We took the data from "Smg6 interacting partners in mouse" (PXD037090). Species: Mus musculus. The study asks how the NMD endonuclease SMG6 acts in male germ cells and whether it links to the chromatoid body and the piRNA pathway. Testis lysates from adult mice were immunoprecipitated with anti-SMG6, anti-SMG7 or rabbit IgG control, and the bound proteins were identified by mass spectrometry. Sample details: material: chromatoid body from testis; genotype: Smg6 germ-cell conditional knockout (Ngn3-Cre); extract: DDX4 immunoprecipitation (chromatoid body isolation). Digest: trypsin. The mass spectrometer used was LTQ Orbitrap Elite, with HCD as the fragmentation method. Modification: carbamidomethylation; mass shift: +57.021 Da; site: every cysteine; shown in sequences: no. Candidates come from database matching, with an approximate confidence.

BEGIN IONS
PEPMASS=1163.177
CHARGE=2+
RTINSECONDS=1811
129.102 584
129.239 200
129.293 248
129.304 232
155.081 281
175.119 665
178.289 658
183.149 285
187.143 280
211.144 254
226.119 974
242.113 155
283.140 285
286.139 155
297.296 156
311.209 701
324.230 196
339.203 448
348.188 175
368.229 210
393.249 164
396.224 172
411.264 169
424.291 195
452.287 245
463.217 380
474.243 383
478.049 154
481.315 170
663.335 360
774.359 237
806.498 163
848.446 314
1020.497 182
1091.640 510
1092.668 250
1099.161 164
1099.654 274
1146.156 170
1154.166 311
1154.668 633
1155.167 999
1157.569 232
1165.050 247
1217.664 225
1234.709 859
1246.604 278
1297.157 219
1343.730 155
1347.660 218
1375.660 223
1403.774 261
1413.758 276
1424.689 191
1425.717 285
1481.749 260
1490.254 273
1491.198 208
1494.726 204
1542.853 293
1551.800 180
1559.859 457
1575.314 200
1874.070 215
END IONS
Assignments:
175.119: y1 +R
1234.709: y9
1559.859: y12 +PLD
1874.070: y15 +SVK
1099.161: y18++ +PLI
226.119: b3 +GAP
339.203: b4 +L
452.287: b5 +I
1091.640: b11
1217.664: y9-NH3
1542.853: y12-NH3
311.209: a4
424.291: a5
1154.166: precursor-H2O++
1154.668: precursor-NH3++
324.230: int PLI
1099.654: y18++ iso1
1155.167: precursor-NH3++ iso1
Best match: GAPLISVKPLDNWLLIYTRR, 90%
Bonds covered: 7 of 19
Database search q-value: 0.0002
Protein: Piwi-like protein 1 (Piwil1, Q9JMB7)
Protein positions: 485-504
Organism: Mus musculus
Observed mass: 2324.339 Da
Order taken from the database: G1-A2, S6-K8, P9-D11, N12-R19